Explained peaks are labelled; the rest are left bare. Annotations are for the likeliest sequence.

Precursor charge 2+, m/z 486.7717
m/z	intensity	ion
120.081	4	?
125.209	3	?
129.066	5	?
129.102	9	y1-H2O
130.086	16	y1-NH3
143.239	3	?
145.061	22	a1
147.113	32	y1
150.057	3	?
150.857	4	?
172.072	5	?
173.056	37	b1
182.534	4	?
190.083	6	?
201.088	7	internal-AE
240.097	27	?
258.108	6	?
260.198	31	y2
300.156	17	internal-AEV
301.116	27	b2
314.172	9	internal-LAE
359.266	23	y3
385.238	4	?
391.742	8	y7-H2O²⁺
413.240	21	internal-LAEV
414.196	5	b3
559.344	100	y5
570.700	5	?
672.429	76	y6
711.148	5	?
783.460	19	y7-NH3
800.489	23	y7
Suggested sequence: (carb)-EQLAEVIK
Probability: 90%
Calculated mass: 971.5288 Da
Precursor mass error: +0.1 ppm
Bonds covered: 6 of 7
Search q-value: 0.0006
Order taken from the database: A4-E5

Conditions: Organisms in this study: Spodoptera frugiperda and Trichoplusia ni. Conditions of this sample: strain: High Five; material: cells; extract: tryptic peptides, high pH reversed-phase prefractionated; method: MaxQuant Andromeda peak list, HCD FTMS. Enzyme: trypsin. These are deconvoluted peaks, so an ion of higher charge, the precursor included, can appear at its 1+ m/z.